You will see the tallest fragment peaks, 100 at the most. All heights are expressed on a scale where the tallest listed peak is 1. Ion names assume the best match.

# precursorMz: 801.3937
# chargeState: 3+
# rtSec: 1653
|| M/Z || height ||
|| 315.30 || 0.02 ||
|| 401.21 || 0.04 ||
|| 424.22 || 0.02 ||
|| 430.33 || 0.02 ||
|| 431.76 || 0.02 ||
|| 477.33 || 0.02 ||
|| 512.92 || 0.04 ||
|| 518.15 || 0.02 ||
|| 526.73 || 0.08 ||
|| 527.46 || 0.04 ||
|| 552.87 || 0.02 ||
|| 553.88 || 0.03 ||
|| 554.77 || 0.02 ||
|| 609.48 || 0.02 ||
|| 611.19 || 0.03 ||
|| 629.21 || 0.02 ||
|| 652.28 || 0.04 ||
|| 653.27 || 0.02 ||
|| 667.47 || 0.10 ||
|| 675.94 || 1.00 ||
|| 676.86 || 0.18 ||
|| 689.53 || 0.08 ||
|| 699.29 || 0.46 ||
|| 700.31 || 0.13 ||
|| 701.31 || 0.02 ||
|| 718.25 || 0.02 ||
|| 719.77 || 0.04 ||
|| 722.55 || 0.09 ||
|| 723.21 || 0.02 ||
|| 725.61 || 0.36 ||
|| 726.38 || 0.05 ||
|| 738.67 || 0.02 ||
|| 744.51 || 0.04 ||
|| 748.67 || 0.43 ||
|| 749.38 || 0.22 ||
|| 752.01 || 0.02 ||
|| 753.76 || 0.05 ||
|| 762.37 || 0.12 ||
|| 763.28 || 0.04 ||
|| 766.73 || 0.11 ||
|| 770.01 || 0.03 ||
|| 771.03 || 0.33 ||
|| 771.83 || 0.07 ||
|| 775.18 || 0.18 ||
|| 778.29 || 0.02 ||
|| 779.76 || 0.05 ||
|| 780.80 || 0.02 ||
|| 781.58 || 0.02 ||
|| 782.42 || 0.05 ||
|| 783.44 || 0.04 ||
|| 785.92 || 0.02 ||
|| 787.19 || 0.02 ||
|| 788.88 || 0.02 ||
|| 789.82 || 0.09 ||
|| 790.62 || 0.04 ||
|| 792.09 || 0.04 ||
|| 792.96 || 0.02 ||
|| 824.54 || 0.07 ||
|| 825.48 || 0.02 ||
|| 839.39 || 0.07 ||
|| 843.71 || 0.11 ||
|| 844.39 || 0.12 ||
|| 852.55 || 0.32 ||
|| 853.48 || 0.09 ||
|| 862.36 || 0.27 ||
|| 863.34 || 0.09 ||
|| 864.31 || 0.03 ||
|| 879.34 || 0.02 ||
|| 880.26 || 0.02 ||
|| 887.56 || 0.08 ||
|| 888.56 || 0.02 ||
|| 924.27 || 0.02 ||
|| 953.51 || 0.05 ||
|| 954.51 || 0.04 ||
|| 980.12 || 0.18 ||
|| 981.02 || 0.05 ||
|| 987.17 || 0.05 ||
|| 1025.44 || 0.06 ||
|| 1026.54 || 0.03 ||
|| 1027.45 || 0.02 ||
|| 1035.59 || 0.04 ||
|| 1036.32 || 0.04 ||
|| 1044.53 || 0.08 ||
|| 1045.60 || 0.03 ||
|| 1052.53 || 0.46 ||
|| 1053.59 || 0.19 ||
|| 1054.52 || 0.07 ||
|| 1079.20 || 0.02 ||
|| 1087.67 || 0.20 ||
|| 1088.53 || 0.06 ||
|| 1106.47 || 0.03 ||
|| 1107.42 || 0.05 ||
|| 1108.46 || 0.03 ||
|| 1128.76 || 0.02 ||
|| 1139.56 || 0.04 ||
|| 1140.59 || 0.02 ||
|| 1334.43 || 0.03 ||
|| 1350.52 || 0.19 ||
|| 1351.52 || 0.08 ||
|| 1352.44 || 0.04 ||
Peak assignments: 675.94 (y12++); 699.29 (y7); 1052.53 (b10); 725.61 (y13++ or y20+++); 771.03 (b14++); 852.55 (b15++); 862.36 (y8); 1087.67 (y20++); 1350.52 (y12); 1053.59 (b10 M+1); 980.12 (y18++); 700.31 (y7 M+1); 844.39 (y8-H2O); 762.37 (b14-NH3++ or b14-H2O++); 863.34 (y8 M+1); 689.53 (b13++); 887.56 (y16++); 1351.52 (y12 M+1); 839.39 (b8); 1025.44 (y9); 953.51 (b9); 987.17 (b18++); 782.42 (y14++); 1139.56 (y10); 1026.54 (y9 M+1); 629.21 (b6); 1140.59 (y10 M+1)
Match: DISQGKPINVPNNYYPGDDPAK
Match probability: 99%
Competing matches: none
Formula: C106H160N28O36
Precursor error: +1.8 ppm
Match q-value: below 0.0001
From protein: Homoserine O-acetyltransferase (metAA, A0AAC9QS66)
Order not fixed by the main ion series: D1-I2, S3-Q4, G5-K6, P7-I8, P11-N12, P16-D18, D19-K22

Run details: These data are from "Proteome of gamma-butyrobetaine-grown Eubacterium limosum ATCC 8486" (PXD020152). Species of origin: Eubacterium limosum. Sample details: strain: ATCC 8486; genome: CP019962.1; material: cells; treatment: gamma-butyrobetaine as growth substrate; dose: 50 mM; medium: defined anaerobic low salt medium. The digesting enzyme was trypsin. Instrument = Orbitrap Fusion. The fragment scans are low resolution (about ±0.5 m/z).